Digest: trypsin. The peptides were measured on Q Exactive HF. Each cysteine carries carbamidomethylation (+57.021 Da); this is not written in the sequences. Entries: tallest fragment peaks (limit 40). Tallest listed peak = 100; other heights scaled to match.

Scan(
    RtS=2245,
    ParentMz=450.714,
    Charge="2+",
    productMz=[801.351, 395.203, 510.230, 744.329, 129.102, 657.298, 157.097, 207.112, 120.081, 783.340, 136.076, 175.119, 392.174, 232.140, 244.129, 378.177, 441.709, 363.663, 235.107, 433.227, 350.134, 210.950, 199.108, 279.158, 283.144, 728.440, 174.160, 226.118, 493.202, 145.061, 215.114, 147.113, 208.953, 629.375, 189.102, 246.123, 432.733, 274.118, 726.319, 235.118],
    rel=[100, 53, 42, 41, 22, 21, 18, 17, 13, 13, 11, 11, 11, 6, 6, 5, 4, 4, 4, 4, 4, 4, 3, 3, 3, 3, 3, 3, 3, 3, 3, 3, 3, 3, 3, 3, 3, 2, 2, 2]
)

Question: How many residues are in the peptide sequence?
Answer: The peptide is 8 residues long.

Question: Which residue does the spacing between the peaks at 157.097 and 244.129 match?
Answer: The difference is 87.032, which corresponds to serine (S), residue mass 87.032.

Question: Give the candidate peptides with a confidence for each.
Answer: VGSFDYGR
Est. probability: 99%
Also possible: none

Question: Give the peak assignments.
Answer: y7 = 801.351, y3 = 395.203, y4 = 510.230, y6 = 744.329, a2 = 129.102, y5 = 657.298, b2 = 157.097, internal SF-CO = 207.112, imm(F) = 120.081, y7-H2O = 783.340, imm(Y) = 136.076, y1 = 175.119, y7-H2O++ = 392.174, y2 = 232.140, b3 = 244.129, y3-NH3 = 378.177, precursor-H2O++ = 441.709, y6-H2O++ = 363.663, internal SF = 235.107, internal SFD = 350.134, b3-H2O = 226.118, y4-NH3 = 493.202, internal GS = 145.061, y2-NH3 = 215.114